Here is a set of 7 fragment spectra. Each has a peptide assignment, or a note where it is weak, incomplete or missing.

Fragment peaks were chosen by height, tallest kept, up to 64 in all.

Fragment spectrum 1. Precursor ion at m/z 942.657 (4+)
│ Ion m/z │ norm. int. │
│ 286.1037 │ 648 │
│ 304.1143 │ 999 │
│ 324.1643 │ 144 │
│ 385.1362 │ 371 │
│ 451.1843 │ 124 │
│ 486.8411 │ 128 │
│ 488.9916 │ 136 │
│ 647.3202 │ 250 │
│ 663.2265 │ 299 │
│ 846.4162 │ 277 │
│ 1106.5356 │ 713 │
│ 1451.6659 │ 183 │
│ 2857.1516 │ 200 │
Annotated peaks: 647.3202 (y5) | 324.1643 (y5++) | 846.4162 (y8 +GAA) | 1106.5356 (y10 +PY) | 1451.6659 (y13 +MVD) | 304.1143 (b3 +STD) | 451.1843 (b4 +F) | 286.1037 (b3-H2O) | 385.1362 (internal PGDD) | 663.2265 (internal PGDDYD)
Potential peptides:
#1 STDFPGDDYDVVAFFDC(+57.02)LHDMVDPYGAAAHTYR, low, 60%
Observed mass: 3766.599 Da

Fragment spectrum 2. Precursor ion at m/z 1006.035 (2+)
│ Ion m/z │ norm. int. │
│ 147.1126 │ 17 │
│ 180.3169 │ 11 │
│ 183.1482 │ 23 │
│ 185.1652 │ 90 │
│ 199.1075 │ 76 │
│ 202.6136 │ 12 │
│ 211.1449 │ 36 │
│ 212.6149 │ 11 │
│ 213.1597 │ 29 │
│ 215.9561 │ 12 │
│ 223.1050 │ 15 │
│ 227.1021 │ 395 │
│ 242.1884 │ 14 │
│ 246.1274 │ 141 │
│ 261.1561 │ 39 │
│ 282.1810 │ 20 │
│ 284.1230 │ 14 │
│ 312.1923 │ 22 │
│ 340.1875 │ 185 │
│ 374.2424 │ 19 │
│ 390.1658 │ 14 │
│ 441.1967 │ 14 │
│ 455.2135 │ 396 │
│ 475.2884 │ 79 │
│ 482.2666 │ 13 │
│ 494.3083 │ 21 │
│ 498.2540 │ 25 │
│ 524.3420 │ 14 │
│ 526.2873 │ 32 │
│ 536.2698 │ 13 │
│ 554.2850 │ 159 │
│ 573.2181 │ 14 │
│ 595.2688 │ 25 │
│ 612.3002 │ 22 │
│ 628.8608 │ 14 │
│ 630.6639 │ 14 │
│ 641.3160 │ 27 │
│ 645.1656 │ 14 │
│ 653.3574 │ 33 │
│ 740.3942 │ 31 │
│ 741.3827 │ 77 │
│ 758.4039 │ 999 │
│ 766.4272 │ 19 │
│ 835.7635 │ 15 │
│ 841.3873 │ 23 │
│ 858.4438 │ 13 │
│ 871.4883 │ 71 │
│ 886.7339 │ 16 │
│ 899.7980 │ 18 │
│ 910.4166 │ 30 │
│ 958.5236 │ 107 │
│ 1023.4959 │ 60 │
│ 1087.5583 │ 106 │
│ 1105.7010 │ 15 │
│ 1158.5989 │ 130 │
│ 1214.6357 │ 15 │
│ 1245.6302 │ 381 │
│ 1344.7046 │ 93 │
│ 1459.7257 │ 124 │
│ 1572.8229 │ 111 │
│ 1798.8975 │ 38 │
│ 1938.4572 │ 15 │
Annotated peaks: 147.1126 (y1 +K) | 261.1561 (y2 +N) | 374.2424 (y3 +L) | 475.2884 (y4 +T) | 758.4039 (y7 +PGE) | 871.4883 (y8 +I) | 958.5236 (y9 +S) | 1087.5583 (y10 +E) | 1158.5989 (y11 +A) | 1245.6302 (y12 +S) | 1344.7046 (y13 +V) | 1459.7257 (y14 +D) | 1572.8229 (y15 +I) | 1798.8975 (y17 +PE) | 213.1597 (b2 +VL) | 766.4272 (b7) | 740.3942 (y7-H2O) | 741.3827 (y7-NH3) | 185.1652 (a2) | 183.1482 (internal LP-CO) | 199.1075 (internal PE-CO) | 211.1449 (internal LP) | 227.1021 (internal PE) | 284.1230 (internal PGE) | 340.1875 (internal LPE) | 455.2135 (internal PEID) | 498.2540 (internal PGETL) | 554.2850 (internal PEIDV) | 612.3002 (internal PGETLN) | 641.3160 (internal PEIDVS)
Potential peptides:
#1 VLPEIDVSAESIPGETLNK, very high, 99%
Cleavages seen: 14 of 18; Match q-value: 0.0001; Protein's organism: Nitrososphaera viennensis; Observed mass: 2010.055 Da

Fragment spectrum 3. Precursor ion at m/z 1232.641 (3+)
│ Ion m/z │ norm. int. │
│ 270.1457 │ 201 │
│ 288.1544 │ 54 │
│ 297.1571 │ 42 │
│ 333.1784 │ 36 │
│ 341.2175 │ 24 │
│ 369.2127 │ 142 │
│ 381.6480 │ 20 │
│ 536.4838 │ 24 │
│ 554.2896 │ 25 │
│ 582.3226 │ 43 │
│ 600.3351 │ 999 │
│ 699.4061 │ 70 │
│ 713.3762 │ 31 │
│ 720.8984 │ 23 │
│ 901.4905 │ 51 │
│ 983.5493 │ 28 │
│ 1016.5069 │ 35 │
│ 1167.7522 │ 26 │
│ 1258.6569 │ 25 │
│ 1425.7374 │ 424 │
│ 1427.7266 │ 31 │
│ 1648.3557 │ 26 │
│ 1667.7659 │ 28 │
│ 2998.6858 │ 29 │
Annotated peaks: 333.1784 (y3 +ADK) | 600.3351 (y6 +PGL) | 699.4061 (y7 +V) | 901.4905 (y9 +AM) | 1016.5069 (y10 +D) | 1425.7374 (y15) | 713.3762 (y15++) | 288.1544 (b3 +SLS) | 582.3226 (y6-H2O) | 270.1457 (b3-H2O) | 369.2127 (b4-H2O) | 554.2896 (b6-H2O) | 297.1571 (internal QPA) | 341.2175 (internal INI)
Potential peptides:
#1 SLSVQGPVVVAAAGHGEEININQPAGALDAMVPGLADK, low, 60%
Observed mass: 3694.901 Da

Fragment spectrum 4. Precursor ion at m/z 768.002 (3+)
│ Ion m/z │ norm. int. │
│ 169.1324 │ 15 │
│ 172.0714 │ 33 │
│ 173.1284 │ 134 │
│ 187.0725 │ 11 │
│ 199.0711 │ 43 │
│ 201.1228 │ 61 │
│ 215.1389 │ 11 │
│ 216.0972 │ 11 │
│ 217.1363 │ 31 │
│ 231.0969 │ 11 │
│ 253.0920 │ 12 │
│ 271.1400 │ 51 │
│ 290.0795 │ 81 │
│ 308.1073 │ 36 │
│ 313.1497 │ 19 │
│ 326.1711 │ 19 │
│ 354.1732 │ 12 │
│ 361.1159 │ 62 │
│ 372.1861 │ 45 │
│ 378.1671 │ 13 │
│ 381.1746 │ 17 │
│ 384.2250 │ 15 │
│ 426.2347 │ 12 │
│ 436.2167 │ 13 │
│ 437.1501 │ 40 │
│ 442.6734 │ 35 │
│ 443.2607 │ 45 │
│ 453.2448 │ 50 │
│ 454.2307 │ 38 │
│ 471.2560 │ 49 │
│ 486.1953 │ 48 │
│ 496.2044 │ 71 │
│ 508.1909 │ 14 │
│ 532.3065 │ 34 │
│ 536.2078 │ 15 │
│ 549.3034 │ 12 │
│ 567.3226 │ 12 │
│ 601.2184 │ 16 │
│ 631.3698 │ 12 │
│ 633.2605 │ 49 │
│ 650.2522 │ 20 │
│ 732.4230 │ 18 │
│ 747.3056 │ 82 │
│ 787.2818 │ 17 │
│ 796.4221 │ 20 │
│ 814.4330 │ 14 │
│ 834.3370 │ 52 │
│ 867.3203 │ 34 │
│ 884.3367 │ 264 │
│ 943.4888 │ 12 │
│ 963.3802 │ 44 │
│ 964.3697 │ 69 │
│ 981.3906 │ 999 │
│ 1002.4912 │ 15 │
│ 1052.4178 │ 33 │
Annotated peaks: 486.1953 (y4) | 601.2184 (y5 +D) | 787.2818 (y7 +AD) | 884.3367 (y8 +P) | 442.6734 (y8++) | 981.3906 (y9 +P) | 1052.4178 (y10 +A) | 201.1228 (b2 +SL) | 372.1861 (b4 +NG) | 471.2560 (b5 +V) | 814.4330 (b8 +LTE) | 867.3203 (y8-NH3) | 963.3802 (y9-H2O) | 964.3697 (y9-NH3) | 354.1732 (b4-H2O) | 453.2448 (b5-H2O) | 454.2307 (b5-NH3) | 567.3226 (b6-NH3) | 796.4221 (b8-H2O) | 943.4888 (b9-H2O) | 173.1284 (a2) | 443.2607 (a5) | 172.0714 (internal NG) | 187.0725 (internal AD) | 215.1389 (internal LT) | 231.0969 (internal TE) | 253.0920 (internal DH) | 271.1400 (internal NGV) | 290.0795 (internal C(+57.02)E) | 308.1073 (internal FC(+57.02)) | 361.1159 (internal C(+57.02)EA) | 378.1671 (internal TEF) | 381.1746 (internal PPAD) | 384.2250 (internal LNGV) | 437.1501 (internal EFC(+57.02)) | 496.2044 (internal PPADD) | 536.2078 (internal PADDH) | 633.2605 (internal PPADDH) | 650.2522 (internal PADDHN)
Potential peptides:
#1 SLNGVLTEFC(+57.02)EAPPADDHNSE, very high, 99%
Cleavages seen: 10 of 20; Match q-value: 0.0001; Protein's organism: Nitrososphaera viennensis; Observed mass: 2300.984 Da

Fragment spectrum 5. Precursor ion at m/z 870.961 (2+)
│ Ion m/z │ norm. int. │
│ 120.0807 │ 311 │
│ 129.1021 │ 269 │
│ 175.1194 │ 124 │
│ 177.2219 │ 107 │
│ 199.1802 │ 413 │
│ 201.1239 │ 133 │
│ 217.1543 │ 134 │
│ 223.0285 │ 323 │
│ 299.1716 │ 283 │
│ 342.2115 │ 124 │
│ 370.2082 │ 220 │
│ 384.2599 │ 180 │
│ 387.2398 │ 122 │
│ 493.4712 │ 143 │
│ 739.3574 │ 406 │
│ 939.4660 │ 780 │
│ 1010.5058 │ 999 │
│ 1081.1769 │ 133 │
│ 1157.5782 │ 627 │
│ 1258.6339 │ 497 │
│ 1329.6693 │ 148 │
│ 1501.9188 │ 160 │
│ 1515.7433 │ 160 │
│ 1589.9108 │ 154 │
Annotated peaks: 175.1194 (y1 +R) | 739.3574 (y7) | 939.4660 (y9 +SL) | 1010.5058 (y10 +A) | 1157.5782 (y11 +F) | 1258.6339 (y12 +T) | 1329.6693 (y13 +A) | 199.1802 (a2) | 201.1239 (internal SL) | 299.1716 (internal LGGA) | 120.0807 (imm(F))
Potential peptides:
#1 ILGGAATFASLSAGMFAR, high, 90%
Cleavages seen: 7 of 17; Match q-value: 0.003; Protein's organism: Nitrososphaera viennensis; Observed mass: 1739.907 Da

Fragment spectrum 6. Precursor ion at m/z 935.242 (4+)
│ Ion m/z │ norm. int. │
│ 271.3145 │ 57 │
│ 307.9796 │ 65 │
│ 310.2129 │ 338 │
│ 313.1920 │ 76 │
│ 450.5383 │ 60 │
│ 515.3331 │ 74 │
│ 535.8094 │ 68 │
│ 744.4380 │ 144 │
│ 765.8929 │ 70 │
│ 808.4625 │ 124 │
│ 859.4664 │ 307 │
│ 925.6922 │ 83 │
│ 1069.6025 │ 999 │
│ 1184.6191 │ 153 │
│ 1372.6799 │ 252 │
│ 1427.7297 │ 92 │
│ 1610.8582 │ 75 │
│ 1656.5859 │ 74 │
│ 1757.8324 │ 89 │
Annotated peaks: 515.3331 (y4) | 744.4380 (y6 +TQ) | 1069.6025 (y9 +PLD) | 1184.6191 (y10 +D) | 1372.6799 (y12 +GM) | 1757.8324 (y16) | 313.1920 (b3 +AQL) | 859.4664 (b8) | 1427.7297 (b14-H2O) | 310.2129 (internal PIV)
Potential peptides:
#1 AQLAAEKFADGIETIPIVLAENAGMDPLDTQVQLR, low, 60%
Observed mass: 3736.939 Da

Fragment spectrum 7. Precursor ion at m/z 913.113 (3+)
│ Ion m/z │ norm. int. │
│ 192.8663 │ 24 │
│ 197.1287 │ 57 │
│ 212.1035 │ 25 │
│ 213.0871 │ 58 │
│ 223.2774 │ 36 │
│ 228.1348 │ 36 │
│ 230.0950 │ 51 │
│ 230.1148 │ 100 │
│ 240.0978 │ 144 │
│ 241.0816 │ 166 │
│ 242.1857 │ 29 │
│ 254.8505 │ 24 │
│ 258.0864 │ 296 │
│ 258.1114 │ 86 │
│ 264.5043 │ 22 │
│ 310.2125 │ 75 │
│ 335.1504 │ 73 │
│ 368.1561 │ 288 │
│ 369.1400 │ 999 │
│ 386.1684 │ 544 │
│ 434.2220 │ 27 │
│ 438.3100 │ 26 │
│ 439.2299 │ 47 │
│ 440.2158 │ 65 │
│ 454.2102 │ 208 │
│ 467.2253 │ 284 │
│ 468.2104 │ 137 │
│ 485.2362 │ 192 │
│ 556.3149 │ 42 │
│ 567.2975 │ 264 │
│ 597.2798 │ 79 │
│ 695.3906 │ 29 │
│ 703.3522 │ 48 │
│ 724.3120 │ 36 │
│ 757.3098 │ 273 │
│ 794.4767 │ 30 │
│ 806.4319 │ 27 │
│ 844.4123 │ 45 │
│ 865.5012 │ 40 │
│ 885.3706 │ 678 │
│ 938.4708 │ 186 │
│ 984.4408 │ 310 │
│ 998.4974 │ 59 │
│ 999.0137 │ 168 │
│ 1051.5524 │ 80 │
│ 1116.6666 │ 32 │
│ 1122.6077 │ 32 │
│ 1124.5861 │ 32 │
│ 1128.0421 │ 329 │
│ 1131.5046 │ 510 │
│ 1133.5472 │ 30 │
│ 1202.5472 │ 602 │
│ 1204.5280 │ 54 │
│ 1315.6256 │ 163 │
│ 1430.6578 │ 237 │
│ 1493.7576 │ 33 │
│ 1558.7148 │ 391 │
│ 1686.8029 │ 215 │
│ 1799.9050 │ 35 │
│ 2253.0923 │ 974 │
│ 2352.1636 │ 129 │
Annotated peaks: 335.1504 (y2 +C(+57.02)R) | 434.2220 (y3 +V) | 597.2798 (y4 +Y) | 757.3098 (y5 +C(+57.02)) | 885.3706 (y6 +Q) | 984.4408 (y7 +V) | 1131.5046 (y8 +F) | 1202.5472 (y9 +A) | 1315.6256 (y10 +I) | 1430.6578 (y11 +D) | 1558.7148 (y12 +Q) | 1686.8029 (y13 +K) | 1799.9050 (y14 +L) | 998.4974 (y16++ +PV) | 2253.0923 (y18 +PC(+57.02)) | 2352.1636 (y19 +V) | 258.1114 (b2 +QE) | 386.1684 (b3 +Q) | 485.2362 (b4 +V) | 240.0978 (b2-H2O) | 241.0816 (b2-NH3) | 368.1561 (b3-H2O) | 369.1400 (b3-NH3) | 467.2253 (b4-H2O) | 468.2104 (b4-NH3) | 724.3120 (b6-H2O) | 703.3522 (b12-NH3++) | 230.1148 (a2) | 197.1287 (internal VP) | 228.1348 (internal QV) | 242.1857 (internal LK) | 310.2125 (internal PVL) | 438.3100 (internal PVLK) | 454.2102 (internal VPC(+57.02)P) | 567.2975 (internal PC(+57.02)PVL) | 695.3906 (internal PC(+57.02)PVLK)
Potential peptides:
#1 QEQVPC(+57.02)PVLKQDIAFVQC(+57.02)YVC(+57.02)R, very high, 99%
Cleavages seen: 17 of 21; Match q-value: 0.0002; Protein's organism: Nitrososphaera viennensis; Observed mass: 2736.317 Da

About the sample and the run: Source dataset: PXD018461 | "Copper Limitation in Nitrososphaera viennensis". The sample originates from Nitrososphaera viennensis EN76. The protease here was trypsin. Acquired on Q Exactive Plus. Note that fragments of known charge are reported as if singly charged.